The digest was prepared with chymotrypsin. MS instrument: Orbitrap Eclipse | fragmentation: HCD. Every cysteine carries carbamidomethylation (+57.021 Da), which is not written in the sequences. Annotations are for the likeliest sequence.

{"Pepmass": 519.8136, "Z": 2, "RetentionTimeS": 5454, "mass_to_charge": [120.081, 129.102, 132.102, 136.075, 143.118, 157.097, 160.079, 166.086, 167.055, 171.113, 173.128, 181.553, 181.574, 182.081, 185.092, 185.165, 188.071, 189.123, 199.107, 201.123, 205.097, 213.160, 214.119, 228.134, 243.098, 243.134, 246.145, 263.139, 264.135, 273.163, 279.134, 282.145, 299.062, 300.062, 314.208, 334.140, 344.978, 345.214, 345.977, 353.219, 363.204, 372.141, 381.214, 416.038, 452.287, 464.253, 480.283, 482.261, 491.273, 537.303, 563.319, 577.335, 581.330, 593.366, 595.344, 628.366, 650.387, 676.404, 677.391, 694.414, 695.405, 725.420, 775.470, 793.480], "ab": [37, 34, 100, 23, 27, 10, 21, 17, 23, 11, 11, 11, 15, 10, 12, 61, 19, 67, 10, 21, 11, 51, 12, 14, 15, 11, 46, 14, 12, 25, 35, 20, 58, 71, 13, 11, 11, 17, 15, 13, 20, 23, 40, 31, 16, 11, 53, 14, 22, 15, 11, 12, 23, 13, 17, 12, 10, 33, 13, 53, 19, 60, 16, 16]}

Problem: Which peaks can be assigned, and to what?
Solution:
132.102: y1
189.123: y2
246.145: y3
345.214: y4
628.366: y7
725.420: y8
213.160: b2
314.208: b3
595.344: b6
694.414: b7
793.480: b8
171.113: y2-H2O
228.134: y3-H2O
577.335: b6-H2O
676.404: b7-H2O
775.470: b8-H2O
185.165: a2
214.119: int(VGG)
264.135: int(PPS-H2O)
282.145: int(PPS)
381.214: int(PPSV)
480.283: int(PPSVV)
537.303: int(PPSVVG)

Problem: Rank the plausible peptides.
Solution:
1. LVTPPSVVGGL | 0.99